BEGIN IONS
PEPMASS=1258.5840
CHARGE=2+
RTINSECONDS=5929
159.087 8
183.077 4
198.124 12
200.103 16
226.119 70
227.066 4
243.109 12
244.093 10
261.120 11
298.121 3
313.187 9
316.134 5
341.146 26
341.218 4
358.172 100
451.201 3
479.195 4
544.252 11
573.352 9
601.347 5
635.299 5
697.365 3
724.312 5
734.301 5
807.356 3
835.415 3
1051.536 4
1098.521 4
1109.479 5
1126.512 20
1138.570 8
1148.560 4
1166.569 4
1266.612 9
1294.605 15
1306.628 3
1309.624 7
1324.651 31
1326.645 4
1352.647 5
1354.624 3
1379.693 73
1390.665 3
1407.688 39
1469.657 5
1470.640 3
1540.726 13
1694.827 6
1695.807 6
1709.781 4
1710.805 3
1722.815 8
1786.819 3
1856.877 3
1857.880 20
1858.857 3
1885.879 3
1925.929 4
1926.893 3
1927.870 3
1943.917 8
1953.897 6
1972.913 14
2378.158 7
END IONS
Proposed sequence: AQLYDTDYRPAIPSMYSWPQN
How sure: confident, 99%
Theoretical neutral mass: 2515.1478 Da | Error: +2.2 ppm | Share of listed intensity explained: 72% | Cleavages seen: 11 of 20 | Measured neutral mass: 2515.153 Da
Marked peaks: {"y2": 261.120, "y3": 358.172, "y4": 544.252, "y9": 1109.479, "b2": 200.103, "b3": 313.187, "b7": 807.356, "b9": 1126.512, "b11": 1294.605, "b12": 1407.688, "b15": 1722.815, "b16": 1885.879, "b17": 1972.913, "y2-H2O": 243.109, "y2-NH3": 244.093, "y3-NH3": 341.146, "b2-NH3": 183.077, "a9": 1098.521, "a11": 1266.612, "a12": 1379.693, "a15": 1694.827, "a16": 1857.880, "int PQ-CO": 198.124, "int PQ": 226.119, "int PSM-H2O": 298.121, "int PSM": 316.134, "int PSMY": 479.195}
Apparently also in the isolation window: SATENDIFGIC[+57.0215]PTEFSISQEGSK [z=2] - y6 635.299, y8 835.415, y12 1309.624, y13 1469.657

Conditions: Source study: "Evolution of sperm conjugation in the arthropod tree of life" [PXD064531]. The study traces how sperm conjugation evolved across arthropods and uses comparative proteomics of spermatostyles (sperm conjugate structures) from true bugs to test for molecular convergence with beetles. Spermatostyles pooled from several males were prepared in two replicate samples per species, each split into four gel slices. The sample: organism: Cuerna striata; material: spermatostyles (pooled from several males); extract: SDS-PAGE gel slice, in-gel tryptic digest; fraction: gel slice 2. The protease here was trypsin. Instrument of acquisition: Orbitrap Fusion Lumos.